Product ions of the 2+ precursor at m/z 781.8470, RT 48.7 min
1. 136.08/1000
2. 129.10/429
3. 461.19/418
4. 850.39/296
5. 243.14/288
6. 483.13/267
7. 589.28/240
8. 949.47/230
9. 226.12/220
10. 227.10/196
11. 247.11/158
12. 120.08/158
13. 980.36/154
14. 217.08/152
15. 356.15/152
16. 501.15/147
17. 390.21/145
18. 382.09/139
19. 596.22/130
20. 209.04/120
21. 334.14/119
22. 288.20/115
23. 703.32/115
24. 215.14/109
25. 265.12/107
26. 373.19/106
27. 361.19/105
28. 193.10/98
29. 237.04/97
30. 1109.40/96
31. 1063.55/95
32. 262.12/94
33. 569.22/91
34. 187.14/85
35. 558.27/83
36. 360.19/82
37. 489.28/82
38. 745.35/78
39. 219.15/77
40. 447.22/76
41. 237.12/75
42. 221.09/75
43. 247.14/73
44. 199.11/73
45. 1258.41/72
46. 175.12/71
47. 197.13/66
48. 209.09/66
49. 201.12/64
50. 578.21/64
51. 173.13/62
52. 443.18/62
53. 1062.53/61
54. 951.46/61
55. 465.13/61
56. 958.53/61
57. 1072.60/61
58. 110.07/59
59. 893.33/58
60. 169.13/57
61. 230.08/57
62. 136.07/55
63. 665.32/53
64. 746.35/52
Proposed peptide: C[+45.9877]SYTLVFNKPEES, 0.99
Error: +0.1 ppm
Backbone bonds with an ion: 7 of 12
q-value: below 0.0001
Protein: Ubiquitin-ribosomal protein eS31 fusion protein (LOC103516984, Q0PY01)
Position in protein: 144-156
Neutral mass: 1561.679 Da
Residues whose order the peaks leave open: C1-S2, Y3-T4, P10-S13
Interpreted peaks: 461.19 (y4) | 589.28 (y5) | 703.32 (y6) | 850.39 (y7) | 949.47 (y8) | 1062.53 (y9) | 237.04 (b2) | 501.15 (b4) | 217.08 (y2-H2O) | 443.18 (y4-H2O) | 382.09 (b3-H2O) | 483.13 (b4-H2O) | 596.22 (b5-H2O) | 209.04 (a2) | 187.14 (int TL-CO) | 197.13 (int TL-H2O) | 199.11 (int PE-CO) | 209.09 (int PE-H2O) | 215.14 (int TL) | 219.15 (int VF-CO) | 227.10 (int PE) | 237.12 (int YT-CO) | 243.14 (int NK) | 247.11 (int YT-H2O) | 247.14 (int VF) | 262.12 (int FN) | 265.12 (int YT) | 356.15 (int PEE) | 390.21 (int FNK) | 489.28 (int VFNK) | 120.08 (imm F) | 136.08 (imm Y)

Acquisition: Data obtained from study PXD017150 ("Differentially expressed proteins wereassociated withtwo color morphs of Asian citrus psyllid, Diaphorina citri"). The sample under study is from Diaphorina citri. Digestion protease: trypsin. Measured on Q Exactive.